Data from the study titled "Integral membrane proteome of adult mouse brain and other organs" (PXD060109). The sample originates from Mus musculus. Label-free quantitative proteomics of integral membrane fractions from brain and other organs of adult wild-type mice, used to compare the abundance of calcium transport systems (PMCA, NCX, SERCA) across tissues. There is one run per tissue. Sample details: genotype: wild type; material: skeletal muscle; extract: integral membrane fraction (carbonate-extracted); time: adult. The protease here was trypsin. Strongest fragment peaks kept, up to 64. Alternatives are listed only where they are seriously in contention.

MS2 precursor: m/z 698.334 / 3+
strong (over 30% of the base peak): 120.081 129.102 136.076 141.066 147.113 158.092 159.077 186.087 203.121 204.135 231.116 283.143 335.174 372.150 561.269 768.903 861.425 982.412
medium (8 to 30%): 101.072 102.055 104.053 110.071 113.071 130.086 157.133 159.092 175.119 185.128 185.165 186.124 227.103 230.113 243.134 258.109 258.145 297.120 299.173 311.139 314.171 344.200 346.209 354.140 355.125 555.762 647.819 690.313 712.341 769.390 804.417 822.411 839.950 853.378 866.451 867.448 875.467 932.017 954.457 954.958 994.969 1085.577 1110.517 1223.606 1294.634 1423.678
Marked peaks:
y1-H2O+: 129.102
y5+: 561.269
a2+: 158.092
immonium Y: 136.076
b2+: 186.087
y3+: 335.174
b3+: 372.150
y15++: 861.425
y1+: 147.113
y2+: 204.135
y8+: 982.412
y7+: 853.378
y9+: 1110.517
y16++ isotope: 954.958
y1-NH3+: 130.086
internal AI: 185.128
y12++: 712.341
internal AI-CO: 157.133
y16++: 954.457
y12+: 1423.678
immonium M: 104.053
b3-H2O+: 354.140
internal EP: 227.103
y11+: 1294.634
internal AE[+57.0215]-CO: 230.113
y6+: 690.313
internal NAI: 299.173
internal AIE: 314.171
y11++: 647.819
y10+: 1223.606
b3-NH3+: 355.125
y2-H2O+: 186.124
immonium E: 102.055
internal KE: 258.145
y9++: 555.762
internal IE: 243.134
internal AE[+57.0215]: 258.109
Suggested sequence: NAE[+57.0215]NAIEALKEYEPEMGK [very likely, 90%]
Modified residues: carbamidomethylation on E3
Calculated mass: 2091.9783 Da
Backbone bonds with an ion: 13 of 17
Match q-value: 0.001
Residues the ladder does not order: N1-A2, N4-I6, P14-E15